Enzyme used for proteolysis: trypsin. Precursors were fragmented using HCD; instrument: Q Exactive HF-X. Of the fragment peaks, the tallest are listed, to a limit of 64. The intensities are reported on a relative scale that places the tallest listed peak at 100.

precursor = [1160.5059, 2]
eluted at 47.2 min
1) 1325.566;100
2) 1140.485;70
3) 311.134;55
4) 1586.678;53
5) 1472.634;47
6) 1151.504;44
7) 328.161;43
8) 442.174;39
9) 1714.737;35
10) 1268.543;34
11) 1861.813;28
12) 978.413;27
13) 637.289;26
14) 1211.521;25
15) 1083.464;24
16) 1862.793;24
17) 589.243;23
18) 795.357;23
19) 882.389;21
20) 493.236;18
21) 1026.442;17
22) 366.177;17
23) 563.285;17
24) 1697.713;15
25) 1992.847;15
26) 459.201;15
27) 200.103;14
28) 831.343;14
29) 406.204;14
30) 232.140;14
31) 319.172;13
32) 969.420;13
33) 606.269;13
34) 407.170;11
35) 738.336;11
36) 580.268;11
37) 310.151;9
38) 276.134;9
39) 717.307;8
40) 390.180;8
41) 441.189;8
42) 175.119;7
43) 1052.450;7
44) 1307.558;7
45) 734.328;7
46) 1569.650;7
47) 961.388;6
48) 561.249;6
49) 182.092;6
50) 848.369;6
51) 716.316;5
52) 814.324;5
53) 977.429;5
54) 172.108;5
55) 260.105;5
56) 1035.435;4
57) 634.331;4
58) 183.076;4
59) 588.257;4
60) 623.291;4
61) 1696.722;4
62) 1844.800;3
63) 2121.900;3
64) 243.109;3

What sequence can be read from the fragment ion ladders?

The precursor appears at m/z 1160.5059 with charge 2+; its neutral mass is 2318.997 Da.

Series: y; read from: C-terminus; start: water plus a proton (19.018):
y1 175.119: +156.101 = R
y2 232.140: +57.021 = G
y3 319.172: +87.032 = S
y4 406.204: +87.032 = S
y5 493.236: +87.032 = S
y6 580.268: +87.032 = S
y7 637.289: +57.021 = G
y8 738.336: +101.047 = T
y9 795.357: +57.021 = G
y10 882.389: +87.032 = S
y11 969.420: +87.031 = S
y12 1026.442: +57.022 = G
y13 1083.464: +57.022 = G
y14 1140.485: +57.021 = G
y15 1211.521: +71.036 = A
y16 1268.543: +57.022 = G
y17 1325.566: +57.023 = G
y18 1472.634: +147.068 = F
y19 1586.678: +114.044 = N
y20 1714.737: +128.059 = Q
y21 1861.813: +147.076 = F
y22 1992.847: +131.034 = M
How far from the last y ion to MH+? 327.16 = unidentified residues

Reading the b ions from the N-terminus, with a proton (1.007) as the start:
b2 200.103: +199.096 = a gap, perhaps A + Q
b3 328.161: +128.058 = Q
b4 459.201: +131.040 = M
b5 606.269: +147.068 = F
b6 734.328: +128.059 = Q
b7 848.369: +114.041 = N
b9 1052.450: +204.081 = a gap, perhaps F + G

Sequence with mass gaps: [199.096 Da]QMFQNFGGAGGGSSGTGSSSSGR.

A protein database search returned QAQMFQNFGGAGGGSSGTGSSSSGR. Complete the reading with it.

199.096: QA, 199.096 by calculation
Whole peptide: calculated 2318.993 Da, measured 2318.997.

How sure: near certain, 99%
Fragment assignments: y17+ 1325.566, y14+ 1140.485, b3-NH3+ 311.134, y19+ 1586.678, y18+ 1472.634, p-H2O++ 1151.504, b3+ 328.161, b4-NH3+ 442.174, y20+ 1714.737, y16+ 1268.543, y21+ 1861.813, b8-NH3+ 978.413, y7+ 637.289, y15+ 1211.521, y13+ 1083.464, b5-NH3+ 589.243, y9+ 795.357, y10+ 882.389, y5+ 493.236, y12+ 1026.442, y20-NH3+ 1697.713, y22+ 1992.847, b4+ 459.201, b2+ 200.103, b7-NH3+ 831.343, y4+ 406.204, y2+ 232.140, y3+ 319.172, y11+ 969.420, b5+ 606.269, y8+ 738.336, y6+ 580.268, b3-H2O+ 310.151, int FQ 276.134, b6-NH3+ 717.307, b4-H2O+ 441.189, y1+ 175.119, b9+ 1052.450, y17-H2O+ 1307.558, b6+ 734.328, y19-NH3+ 1569.650, b2-H2O+ 182.092, b7+ 848.369, b6-H2O+ 716.316, b8-H2O+ 977.429, a2+ 172.108, int QM 260.105, b9-NH3+ 1035.435, b2-NH3+ 183.076, b5-H2O+ 588.257, y20-H2O+ 1696.722, int QN 243.109